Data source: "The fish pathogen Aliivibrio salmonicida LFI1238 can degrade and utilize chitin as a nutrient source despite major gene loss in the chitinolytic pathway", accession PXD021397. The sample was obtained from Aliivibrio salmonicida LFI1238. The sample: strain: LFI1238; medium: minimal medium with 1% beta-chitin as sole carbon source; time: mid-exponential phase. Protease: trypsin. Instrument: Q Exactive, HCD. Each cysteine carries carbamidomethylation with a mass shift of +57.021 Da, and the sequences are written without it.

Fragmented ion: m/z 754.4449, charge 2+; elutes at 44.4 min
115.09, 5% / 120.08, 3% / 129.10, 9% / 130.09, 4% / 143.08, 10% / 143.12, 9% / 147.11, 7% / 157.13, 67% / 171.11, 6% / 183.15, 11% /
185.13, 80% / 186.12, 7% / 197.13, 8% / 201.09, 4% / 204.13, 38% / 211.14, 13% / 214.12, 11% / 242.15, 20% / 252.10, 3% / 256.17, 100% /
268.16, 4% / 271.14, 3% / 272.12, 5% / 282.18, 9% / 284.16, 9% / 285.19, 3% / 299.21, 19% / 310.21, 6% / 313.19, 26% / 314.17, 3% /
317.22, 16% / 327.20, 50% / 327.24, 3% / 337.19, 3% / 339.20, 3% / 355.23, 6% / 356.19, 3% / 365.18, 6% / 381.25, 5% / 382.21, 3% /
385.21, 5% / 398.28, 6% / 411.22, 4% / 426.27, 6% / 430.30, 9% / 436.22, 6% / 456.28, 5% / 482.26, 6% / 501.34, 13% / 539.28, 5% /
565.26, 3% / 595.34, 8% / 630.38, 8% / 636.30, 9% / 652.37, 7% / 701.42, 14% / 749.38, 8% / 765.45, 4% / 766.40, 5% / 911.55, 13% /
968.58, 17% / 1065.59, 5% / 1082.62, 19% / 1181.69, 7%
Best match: AIAAVNGPIAEALIGK
Reliability: confident, 99%
PTMs: none | Chemical formula: C68H118N18O20 | Monoisotopic mass: 1506.8770 Da | Precursor mass error: -1.1 ppm | Explained intensity: 85% | Observed mass: 1506.875 Da
Peaks accounted for: 115.09 [internal AA-28], 129.10 [y1-18], 130.09 [y1-17], 143.08 [internal AA], 143.12 [internal AV-28], 147.11 [y1], 157.13 [a2], 171.11 [internal AV], 183.15 [internal PI-28], 185.13 [b2], 186.12 [y2-18], 201.09 [internal AE], 204.13 [y2], 211.14 [internal PI], 214.12 [internal VN], 242.15 [internal AAV], 256.17 [b3], 268.16 [internal GPI], 271.14 [internal VNG], 272.12 [internal AEA], 282.18 [internal PIA], 299.21 [y3-18], 314.17 [internal IAE], 317.22 [y3], 327.20 [b4], 339.20 [internal GPIA], 355.23 [internal IAAV], 356.19 [internal AAVN], 382.21 [internal NGPI], 385.21 [internal IAEA], 398.28 [a5], 411.22 [internal PIAE], 426.27 [b5], 430.30 [y4], 456.28 [y9(2+)], 482.26 [internal PIAEA], 501.34 [y5], 595.34 [internal PIAEAL], 630.38 [y6], 701.42 [y7], 911.55 [y9], 968.58 [y10], 1065.59 [y11-17], 1082.62 [y11], 1181.69 [y12]